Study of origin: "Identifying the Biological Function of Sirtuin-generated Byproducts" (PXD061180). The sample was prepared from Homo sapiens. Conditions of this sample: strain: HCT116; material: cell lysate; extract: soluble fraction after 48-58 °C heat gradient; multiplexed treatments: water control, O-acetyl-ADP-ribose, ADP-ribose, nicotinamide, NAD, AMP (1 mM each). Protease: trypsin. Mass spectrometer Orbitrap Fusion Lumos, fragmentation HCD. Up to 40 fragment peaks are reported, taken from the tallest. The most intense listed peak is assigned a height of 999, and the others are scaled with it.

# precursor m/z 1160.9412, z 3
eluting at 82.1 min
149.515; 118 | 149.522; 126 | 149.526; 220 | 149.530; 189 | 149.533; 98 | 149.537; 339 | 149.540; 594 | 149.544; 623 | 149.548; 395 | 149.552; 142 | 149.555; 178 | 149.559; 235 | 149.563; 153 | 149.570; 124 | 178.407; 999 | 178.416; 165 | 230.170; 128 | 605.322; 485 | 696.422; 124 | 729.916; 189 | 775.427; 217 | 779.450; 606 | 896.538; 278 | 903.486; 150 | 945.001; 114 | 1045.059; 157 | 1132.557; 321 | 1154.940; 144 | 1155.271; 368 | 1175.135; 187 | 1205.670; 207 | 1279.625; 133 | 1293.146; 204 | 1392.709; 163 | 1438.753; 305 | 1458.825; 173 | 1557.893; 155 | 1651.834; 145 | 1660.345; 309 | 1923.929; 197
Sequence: [TMTpro]-GQDGLQNDFLSISEDVPRPPDTVSTGK[TMTpro] - fairly high, 90%
Modifications: a TMTpro tag on the N-terminus and a TMTpro tag on K27 | Cleavages seen: 12 of 26 | From protein: Pseudouridylate synthase 7 homolog (PUS7, Q96PZ0) | Protein's organism: Homo sapiens | Order not fixed by the main ion series: G1-D3, G4-L5, N7-D8, S11-I12, S13-D15, P17-R18, P19-D21, T22-V23, S24-K27
Interpreted peaks:
- y12++, 779.45
- b3, 605.32
- p-NH3+++, 1155.27
- b8, 1132.56
- y24++, 1438.75
- y6, 896.54
- b5, 775.43
- y9, 1205.67
- b21++, 1293.15
- b15, 1923.93
- y11++, 729.92
- y19++, 1175.14
- y11, 1458.83
- b10, 1392.71
- y17++, 1045.06
- y12, 1557.89
- b6, 903.49
- p-H2O+++, 1154.94
- b9, 1279.63
- y4, 696.42
- y15++, 945.00